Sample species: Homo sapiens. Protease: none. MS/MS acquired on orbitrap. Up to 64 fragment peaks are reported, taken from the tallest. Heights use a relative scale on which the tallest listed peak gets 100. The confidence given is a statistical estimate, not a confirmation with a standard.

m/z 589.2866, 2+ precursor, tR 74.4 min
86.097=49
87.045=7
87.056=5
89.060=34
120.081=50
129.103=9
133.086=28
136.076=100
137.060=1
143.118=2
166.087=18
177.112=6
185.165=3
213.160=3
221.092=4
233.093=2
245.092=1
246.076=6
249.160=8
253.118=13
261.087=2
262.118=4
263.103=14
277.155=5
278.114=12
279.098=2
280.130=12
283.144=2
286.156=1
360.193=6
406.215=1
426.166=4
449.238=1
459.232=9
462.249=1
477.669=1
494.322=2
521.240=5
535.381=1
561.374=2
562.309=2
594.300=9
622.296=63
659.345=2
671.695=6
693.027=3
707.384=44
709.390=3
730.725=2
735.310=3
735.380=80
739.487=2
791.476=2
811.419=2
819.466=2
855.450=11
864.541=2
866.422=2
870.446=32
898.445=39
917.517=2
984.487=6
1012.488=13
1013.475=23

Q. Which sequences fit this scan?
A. RTSNYIYNF
Probability: 99%
Runners-up: -

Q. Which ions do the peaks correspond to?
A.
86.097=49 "imm L/I"
87.045=7 "n/a"
87.056=5 "imm N"
89.060=34 "n/a"
120.081=50 "imm F"
129.103=9 "n/a"
133.086=28 "n/a"
136.076=100 "imm Y"
137.060=1 "n/a"
143.118=2 "n/a"
166.087=18 "y1"
177.112=6 "n/a"
185.165=3 "n/a"
213.160=3 "n/a"
221.092=4 "n/a"
233.093=2 "n/a"
245.092=1 "n/a"
246.076=6 "n/a"
249.160=8 "int. YI-CO"
253.118=13 "n/a"
261.087=2 "n/a"
262.118=4 "y2-H2O"
263.103=14 "y2-NH3"
277.155=5 "int. YI"
278.114=12 "int. NY"
279.098=2 "n/a"
280.130=12 "y2"
283.144=2 "n/a"
286.156=1 "n/a"
360.193=6 "n/a"
406.215=1 "n/a"
426.166=4 "y3-NH3"
449.238=1 "n/a"
459.232=9 "b4"
462.249=1 "n/a"
477.669=1 "n/a"
494.322=2 "n/a"
521.240=5 "n/a"
535.381=1 "n/a"
561.374=2 "n/a"
562.309=2 "n/a"
594.300=9 "a5"
622.296=63 "b5"
659.345=2 "n/a"
671.695=6 "n/a"
693.027=3 "n/a"
707.384=44 "a6"
709.390=3 "n/a"
730.725=2 "n/a"
735.310=3 "n/a"
735.380=80 "b6"
739.487=2 "n/a"
791.476=2 "n/a"
811.419=2 "n/a"
819.466=2 "n/a"
855.450=11 "n/a"
864.541=2 "n/a"
866.422=2 "n/a"
870.446=32 "a7"
898.445=39 "b7"
917.517=2 "n/a"
984.487=6 "a8"
1012.488=13 "b8"
1013.475=23 "n/a"